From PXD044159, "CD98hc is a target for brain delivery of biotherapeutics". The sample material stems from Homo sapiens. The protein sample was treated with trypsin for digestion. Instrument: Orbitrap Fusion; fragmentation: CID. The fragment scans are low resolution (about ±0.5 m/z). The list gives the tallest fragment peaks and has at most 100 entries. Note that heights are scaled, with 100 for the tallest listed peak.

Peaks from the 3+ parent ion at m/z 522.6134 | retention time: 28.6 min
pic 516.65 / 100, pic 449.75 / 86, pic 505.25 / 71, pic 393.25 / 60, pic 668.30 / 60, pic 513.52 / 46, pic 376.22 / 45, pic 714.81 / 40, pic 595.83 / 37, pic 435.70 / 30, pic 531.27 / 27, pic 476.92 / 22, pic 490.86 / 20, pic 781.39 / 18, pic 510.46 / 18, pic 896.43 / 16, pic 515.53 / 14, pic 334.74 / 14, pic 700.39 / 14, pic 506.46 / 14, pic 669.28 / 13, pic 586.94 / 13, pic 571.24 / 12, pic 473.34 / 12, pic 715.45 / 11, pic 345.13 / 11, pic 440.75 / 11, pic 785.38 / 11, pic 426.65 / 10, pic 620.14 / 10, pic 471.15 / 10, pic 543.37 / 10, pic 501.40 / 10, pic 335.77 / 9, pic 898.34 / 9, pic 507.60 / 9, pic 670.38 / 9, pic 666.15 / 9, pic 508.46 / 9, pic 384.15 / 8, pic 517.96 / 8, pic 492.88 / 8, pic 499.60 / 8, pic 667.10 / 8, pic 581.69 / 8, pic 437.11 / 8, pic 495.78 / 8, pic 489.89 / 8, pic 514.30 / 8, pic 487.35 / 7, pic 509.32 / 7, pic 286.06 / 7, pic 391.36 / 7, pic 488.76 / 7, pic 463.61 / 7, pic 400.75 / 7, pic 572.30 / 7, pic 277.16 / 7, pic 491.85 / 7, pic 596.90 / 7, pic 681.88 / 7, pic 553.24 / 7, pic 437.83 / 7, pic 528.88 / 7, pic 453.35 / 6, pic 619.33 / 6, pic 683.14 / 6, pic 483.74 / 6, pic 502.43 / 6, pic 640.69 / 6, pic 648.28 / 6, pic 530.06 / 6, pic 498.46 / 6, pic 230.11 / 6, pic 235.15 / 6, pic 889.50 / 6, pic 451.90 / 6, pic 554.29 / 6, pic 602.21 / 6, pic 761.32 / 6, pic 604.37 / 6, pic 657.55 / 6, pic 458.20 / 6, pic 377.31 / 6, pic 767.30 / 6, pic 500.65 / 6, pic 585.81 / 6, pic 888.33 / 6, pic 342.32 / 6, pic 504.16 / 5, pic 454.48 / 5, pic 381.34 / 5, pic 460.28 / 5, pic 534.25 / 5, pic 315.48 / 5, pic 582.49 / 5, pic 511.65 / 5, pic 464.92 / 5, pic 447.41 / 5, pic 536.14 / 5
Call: HPQAHVDIYEK[TMT6plex], 99%
Mods: a TMT 6/10/11-plex tag on K11
Molecular formula: C68[13C]4H109N18[15N]O20
Calculated monoisotopic mass: 1564.8201 Da
Error: -1.1 ppm
Intensity explained: 49%
Bonds covered: 8 of 10
Source protein: NADPH:adrenodoxin oxidoreductase, mitochondrial (FDXR, P22570)
Taxon: Homo sapiens
Observed mass: 1564.818 Da
Interpreted peaks: 516.65 is prec-H2O 3+ | 449.75 is b8 2+ | 505.25 is y2 | 393.25 is b7 2+ | 668.30 is y3 | 376.22 is y1 | 714.81 is y10 2+ | 595.83 is b10 2+ | 531.27 is b9 2+ | 781.39 is y4 | 896.43 is y5 | 334.74 is y3 2+ | 669.28 is y3 13C | 586.94 is b10-H2O 2+ | 571.24 is b5 | 345.13 is b3-H2O | 785.38 is b7 | 898.34 is b8 | 384.15 is b7-H2O 2+ | 235.15 is b2 | 377.31 is y1 13C